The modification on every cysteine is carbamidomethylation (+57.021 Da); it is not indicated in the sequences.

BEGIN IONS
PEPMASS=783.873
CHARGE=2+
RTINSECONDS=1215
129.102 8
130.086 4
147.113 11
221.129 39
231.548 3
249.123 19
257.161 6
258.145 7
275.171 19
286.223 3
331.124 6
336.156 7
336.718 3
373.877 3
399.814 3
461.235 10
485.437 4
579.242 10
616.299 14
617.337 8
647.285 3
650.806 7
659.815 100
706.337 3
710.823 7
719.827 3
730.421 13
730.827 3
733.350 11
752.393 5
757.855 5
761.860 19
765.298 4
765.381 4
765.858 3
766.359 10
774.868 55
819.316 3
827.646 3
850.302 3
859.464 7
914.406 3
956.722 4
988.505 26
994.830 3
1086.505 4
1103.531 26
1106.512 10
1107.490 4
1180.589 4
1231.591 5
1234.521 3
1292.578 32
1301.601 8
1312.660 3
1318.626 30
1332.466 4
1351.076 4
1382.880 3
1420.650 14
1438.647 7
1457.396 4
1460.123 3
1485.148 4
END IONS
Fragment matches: {"147.11": "y1 +K", "275.17": "y2 +Q", "461.24": "y4 +GE", "617.34": "y5 +R", "730.42": "y6 +L", "859.46": "y7 +E", "988.51": "y8 +E", "1103.53": "y9 +D", "1231.59": "y10 +Q", "616.30": "y10 2+", "1318.63": "y11 +S", "659.82": "y11 2+", "733.35": "y12 2+ +F", "249.12": "b2 +TF", "336.16": "b3 +S", "579.24": "b5 +QD", "1106.51": "b9", "1292.58": "b11 +GE", "710.82": "b12 2+ +Q", "129.10": "y1-H2O", "130.09": "y1-NH3", "257.16": "y2-H2O", "258.15": "y2-NH3", "1086.51": "y9-NH3", "1301.60": "y11-NH3", "650.81": "y11-H2O 2+", "819.32": "b7-H2O", "221.13": "a2", "774.87": "precursor-H2O 2+", "331.12": "int(SQD)"}
Leading candidate: TFSQDEELRGEQK
Estimated confidence: secure
Alternative assignments: -
Molecular formula: C65H103N19O26
Backbone bonds with an ion: 11 of 12
Observed mass: 1565.731 Da
Order taken from the database: G10-E11

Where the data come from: Fragmentation | HCD. Source: synthetic peptides.